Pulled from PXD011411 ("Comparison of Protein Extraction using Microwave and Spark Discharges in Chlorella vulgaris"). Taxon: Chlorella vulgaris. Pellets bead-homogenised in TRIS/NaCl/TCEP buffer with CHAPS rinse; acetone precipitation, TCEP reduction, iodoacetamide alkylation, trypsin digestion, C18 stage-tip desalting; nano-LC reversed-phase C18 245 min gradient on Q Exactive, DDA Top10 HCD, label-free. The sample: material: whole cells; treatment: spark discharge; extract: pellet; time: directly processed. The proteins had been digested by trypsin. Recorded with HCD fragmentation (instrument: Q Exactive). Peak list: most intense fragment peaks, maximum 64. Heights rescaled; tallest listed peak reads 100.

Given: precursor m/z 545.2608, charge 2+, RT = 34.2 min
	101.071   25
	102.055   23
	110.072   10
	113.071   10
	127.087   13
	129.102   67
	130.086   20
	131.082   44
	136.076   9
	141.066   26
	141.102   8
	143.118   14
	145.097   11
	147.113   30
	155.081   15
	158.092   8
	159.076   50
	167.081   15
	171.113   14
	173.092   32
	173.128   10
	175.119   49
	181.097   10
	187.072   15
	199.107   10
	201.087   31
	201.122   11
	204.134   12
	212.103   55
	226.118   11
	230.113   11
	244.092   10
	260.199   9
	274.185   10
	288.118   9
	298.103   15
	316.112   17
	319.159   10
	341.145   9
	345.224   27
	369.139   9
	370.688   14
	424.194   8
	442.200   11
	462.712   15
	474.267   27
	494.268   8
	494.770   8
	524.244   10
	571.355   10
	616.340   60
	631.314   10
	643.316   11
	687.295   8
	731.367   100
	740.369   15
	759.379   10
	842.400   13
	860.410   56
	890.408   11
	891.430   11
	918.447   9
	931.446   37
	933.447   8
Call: ASAEDAAEAVR
P(correct): 99%
Close rivals: n/a
PTMs: none
Theoretical neutral mass: 1088.5098 Da
Backbone bonds with an ion: 8 of 10
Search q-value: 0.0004
Protein: Uncharacterized protein (D9Q98_008180, A0A9D4YSZ8)
Location: 600-610
Species: Chlorella vulgaris
Precursor neutral mass: 1088.507 Da
Residues whose order the peaks leave open: A1-S2
Annotation: immonium E at 102.055, a2 at 131.082, b2-H2O at 141.066, internal AV-CO at 143.118, y1-NH3 at 158.092, b2 at 159.076, internal AV at 171.113, internal AE-CO at 173.092, y1 at 175.119, internal DA at 187.072, internal AE at 201.087, b3-H2O at 212.103, b3 at 230.113, y2 at 274.185, internal SAE at 288.118, internal AED-H2O at 298.103, internal AED at 316.112, b4-H2O at 341.145, y3 at 345.224, y4 at 474.267, y6 at 616.340, y7 at 731.367, y8-H2O at 842.400, y8 at 860.410, y9 at 931.446